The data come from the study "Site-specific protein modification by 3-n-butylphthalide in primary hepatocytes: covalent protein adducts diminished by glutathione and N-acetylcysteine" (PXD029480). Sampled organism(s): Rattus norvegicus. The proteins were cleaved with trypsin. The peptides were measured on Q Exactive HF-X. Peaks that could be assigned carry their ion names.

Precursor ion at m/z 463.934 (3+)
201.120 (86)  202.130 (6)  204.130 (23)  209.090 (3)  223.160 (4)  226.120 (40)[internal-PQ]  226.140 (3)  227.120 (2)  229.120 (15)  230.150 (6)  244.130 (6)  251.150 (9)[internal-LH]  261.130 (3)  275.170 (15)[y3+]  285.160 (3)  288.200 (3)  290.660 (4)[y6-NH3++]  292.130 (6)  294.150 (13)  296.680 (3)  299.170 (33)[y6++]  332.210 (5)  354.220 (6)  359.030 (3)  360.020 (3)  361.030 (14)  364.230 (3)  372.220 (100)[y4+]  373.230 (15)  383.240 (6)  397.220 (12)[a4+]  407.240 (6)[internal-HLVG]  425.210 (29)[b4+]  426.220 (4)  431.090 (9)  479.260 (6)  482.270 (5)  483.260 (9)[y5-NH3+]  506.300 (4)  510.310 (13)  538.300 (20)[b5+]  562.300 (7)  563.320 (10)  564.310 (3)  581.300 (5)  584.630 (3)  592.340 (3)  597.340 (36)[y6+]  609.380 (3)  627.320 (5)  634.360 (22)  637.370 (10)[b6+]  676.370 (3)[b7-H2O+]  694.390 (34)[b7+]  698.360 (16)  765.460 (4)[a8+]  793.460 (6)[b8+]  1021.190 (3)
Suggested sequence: SSLHLVGVPQPAGK, 99%
Mods: none
Calculated mass: 1388.7776 Da
Share of listed intensity explained: 50%
Bonds covered: 7 of 13
Source protein: Cytochrome P450, family 39, subfamily a, polypeptide 1 (Cyp39a1, D4AE09)
Observed mass: 1388.780 Da
Order taken from the database: S1-H4, P9-Q10, A12-K14